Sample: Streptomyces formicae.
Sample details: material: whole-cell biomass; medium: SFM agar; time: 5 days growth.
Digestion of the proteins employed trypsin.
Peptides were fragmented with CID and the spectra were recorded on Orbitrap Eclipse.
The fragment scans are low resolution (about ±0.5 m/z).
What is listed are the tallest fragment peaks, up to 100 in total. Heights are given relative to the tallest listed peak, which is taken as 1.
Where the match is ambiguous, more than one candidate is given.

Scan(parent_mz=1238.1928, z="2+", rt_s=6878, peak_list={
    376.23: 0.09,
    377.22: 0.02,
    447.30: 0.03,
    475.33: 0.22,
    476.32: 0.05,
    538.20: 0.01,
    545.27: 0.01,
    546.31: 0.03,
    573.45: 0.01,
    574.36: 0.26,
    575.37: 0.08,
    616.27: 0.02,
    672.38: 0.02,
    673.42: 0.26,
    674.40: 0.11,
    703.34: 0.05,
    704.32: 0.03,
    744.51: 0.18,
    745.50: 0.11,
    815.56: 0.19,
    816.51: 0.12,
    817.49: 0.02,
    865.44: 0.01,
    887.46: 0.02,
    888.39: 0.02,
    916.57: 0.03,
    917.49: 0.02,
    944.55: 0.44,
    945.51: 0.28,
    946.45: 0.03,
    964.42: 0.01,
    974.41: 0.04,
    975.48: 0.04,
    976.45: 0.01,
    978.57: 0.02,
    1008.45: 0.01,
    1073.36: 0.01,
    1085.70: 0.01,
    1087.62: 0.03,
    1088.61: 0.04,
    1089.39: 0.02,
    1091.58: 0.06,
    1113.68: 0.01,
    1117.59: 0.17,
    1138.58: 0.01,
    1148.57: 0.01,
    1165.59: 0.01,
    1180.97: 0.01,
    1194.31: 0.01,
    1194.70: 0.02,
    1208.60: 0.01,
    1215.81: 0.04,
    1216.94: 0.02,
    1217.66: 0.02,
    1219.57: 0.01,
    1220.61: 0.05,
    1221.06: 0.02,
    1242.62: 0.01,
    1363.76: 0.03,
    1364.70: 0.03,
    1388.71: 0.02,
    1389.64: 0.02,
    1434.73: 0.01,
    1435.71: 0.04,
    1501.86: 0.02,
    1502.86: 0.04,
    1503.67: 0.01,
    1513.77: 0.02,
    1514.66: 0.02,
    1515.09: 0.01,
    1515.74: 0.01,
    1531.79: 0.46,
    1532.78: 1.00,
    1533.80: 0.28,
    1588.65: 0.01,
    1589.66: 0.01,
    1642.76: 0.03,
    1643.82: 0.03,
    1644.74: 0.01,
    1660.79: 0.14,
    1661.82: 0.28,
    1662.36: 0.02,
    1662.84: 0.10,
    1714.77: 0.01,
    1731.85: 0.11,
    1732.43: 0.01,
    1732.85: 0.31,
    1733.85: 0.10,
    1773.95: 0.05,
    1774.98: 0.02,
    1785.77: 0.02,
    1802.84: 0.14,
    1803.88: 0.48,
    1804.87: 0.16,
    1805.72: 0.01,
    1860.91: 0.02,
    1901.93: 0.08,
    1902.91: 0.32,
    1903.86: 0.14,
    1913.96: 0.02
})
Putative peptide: [+304.2071]-AVVVAAEPAEFLSALSALAEGR, very strong
Mods: a TMTpro tag on the N-terminus | Monoisotopic mass: 2474.3705 Da | Share of listed intensity explained: 45% | Cleavages seen: 14 of 21 | Precursor neutral mass: 2474.371 Da
Peak assignments: b1 (376.23) | b1 isotope (377.22) | a2 (447.30) | b2 (475.33) | b2 isotope (476.32) | y5 (545.27) | a3 (546.31) | b3 (574.36) | b3 isotope (575.37) | y6 (616.27) | b4 (673.42) | b4 isotope (674.40) | y7 (703.34) | b5 (744.51) | b5 isotope (745.50) | b6 (815.56) | y9 (887.46) | a7 (916.57) | b7 (944.55) | b7 isotope (945.51) | y10 (974.41) | y11 (1087.62) | y13 (1363.76) | b11 (1388.71) | b11 isotope (1389.64) | b12 (1501.86) | y15-H2O (1513.77) | y15-H2O isotope (1514.66) | y15 (1531.79) | y16-H2O (1642.76) | y16-NH3 (1643.82) | y16-NH3 isotope (1644.74) | y16 (1660.79) | y17 (1731.85) | y18 (1802.84) | y19 (1901.93)